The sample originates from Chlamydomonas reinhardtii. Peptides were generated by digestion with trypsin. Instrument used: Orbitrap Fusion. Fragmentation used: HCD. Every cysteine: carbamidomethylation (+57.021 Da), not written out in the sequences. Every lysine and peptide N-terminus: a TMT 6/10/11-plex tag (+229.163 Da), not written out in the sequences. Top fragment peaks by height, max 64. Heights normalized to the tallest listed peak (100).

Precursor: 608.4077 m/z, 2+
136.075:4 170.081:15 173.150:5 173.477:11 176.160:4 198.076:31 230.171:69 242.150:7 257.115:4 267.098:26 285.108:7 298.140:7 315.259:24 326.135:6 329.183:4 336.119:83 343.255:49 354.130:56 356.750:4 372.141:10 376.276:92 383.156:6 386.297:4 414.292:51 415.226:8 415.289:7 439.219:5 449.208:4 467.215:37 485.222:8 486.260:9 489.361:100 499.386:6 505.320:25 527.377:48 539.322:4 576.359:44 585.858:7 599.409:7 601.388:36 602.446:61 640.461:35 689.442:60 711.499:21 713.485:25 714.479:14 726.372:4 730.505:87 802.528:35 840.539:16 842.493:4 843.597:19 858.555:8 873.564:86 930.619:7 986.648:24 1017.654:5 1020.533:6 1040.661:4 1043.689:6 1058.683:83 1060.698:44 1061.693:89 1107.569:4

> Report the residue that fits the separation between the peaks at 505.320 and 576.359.
A residue mass of 71.037, that of alanine (A), matches the observed gap of 71.039.

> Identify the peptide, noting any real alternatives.
- IAILAEK (highly likely, 90%)
- LALLAEK (less likely, 5%)
These differ only by I and L, which have the same mass.

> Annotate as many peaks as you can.
230.171: tag ion
315.259: a1
343.255: b1
376.276: y1
386.297: a2
414.292: b2
499.386: a3
505.320: y2
527.377: b3
576.359: y3
599.409: prec-H2O++
640.461: b4
689.442: y4
711.499: b5
802.528: y5
840.539: b6
873.564: y6

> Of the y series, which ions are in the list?
y1, y2, y3, y4, y5 and y6.